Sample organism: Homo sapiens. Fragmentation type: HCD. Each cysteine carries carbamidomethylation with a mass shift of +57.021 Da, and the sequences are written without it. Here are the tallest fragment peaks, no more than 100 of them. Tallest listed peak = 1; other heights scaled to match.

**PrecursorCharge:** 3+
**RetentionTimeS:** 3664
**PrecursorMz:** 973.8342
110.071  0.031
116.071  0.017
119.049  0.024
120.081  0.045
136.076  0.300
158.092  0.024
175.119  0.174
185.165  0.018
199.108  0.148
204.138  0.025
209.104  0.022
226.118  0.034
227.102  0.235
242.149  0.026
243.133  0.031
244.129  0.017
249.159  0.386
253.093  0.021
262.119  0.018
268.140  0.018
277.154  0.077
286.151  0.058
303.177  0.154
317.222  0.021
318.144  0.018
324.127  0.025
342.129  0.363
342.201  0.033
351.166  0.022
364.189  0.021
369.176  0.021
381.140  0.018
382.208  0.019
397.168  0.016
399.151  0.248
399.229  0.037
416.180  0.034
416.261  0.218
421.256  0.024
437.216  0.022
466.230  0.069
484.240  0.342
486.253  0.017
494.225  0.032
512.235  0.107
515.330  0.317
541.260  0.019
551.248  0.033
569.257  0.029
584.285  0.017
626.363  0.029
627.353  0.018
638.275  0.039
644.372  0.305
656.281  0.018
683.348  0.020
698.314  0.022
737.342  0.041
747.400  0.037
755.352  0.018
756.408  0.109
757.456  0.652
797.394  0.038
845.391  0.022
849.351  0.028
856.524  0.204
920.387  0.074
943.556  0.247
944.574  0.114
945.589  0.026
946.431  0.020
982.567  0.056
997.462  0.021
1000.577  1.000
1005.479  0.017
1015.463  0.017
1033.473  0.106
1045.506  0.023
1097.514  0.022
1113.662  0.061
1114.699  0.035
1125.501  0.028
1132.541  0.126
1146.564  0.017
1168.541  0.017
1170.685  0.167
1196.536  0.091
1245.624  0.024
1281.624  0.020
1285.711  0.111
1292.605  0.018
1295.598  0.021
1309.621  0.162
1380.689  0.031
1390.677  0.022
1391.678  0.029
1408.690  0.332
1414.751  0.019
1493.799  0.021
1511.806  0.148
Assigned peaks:
- 175.119: y1 +R
- 303.177: y2 +Q
- 416.261: y3 +L
- 515.330: y4 +V
- 644.372: y5 +E
- 757.456: y6 +I
- 856.524: y7 +V
- 943.556: y8 +S
- 1000.577: y9 +G
- 1113.662: y10 +I
- 1170.685: y11 +G
- 1285.711: y12 +D
- 1414.751: y13 +E
- 1511.806: y14 +P
- 756.408: y14²⁺
- 277.154: b2 +YI
- 364.189: b3 +S
- 1125.501: b9
- 1196.536: b10 +A
- 1309.621: b11 +L
- 1408.690: b12 +V
- 158.092: y1-NH3
- 286.151: y2-NH3
- 626.363: y5-H2O
- 982.567: y9-H2O
- 1493.799: y14-H2O
- 747.400: y14-H2O²⁺
- 1292.605: b11-NH3
- 1390.677: b12-H2O
- 249.159: a2
- 1168.541: a10
- 1281.624: a11
- 1380.689: a12
- 199.108: int. PE-CO
- 209.104: int. HA
- 226.118: int. GSV-H2O
- 227.102: int. PE
- 242.149: int. LQ
- 243.133: int. IE
- 244.129: int. GSV
- 253.093: int. DH
- 262.119: int. FN
- 342.129: int. PED
- 342.201: int. VIE
- 399.151: int. PEDG
- 421.256: int. HALV
- 437.216: int. DHAL
- 512.235: int. PEDGI
- 569.257: int. PEDGIG
- 110.071: H immonium
- 120.081: F immonium
- 136.076: Y immonium
- 1391.678: b12-H2O isotope
Putative peptide: YISTFNFDHALVPEDGIGSVIEVLQR (0.99)
Modifications: none
Chemical formula: C133H203N33O41
Monoisotopic mass: 2918.4814 Da
Error: -0.2 ppm
Neutral mass: 2918.481 Da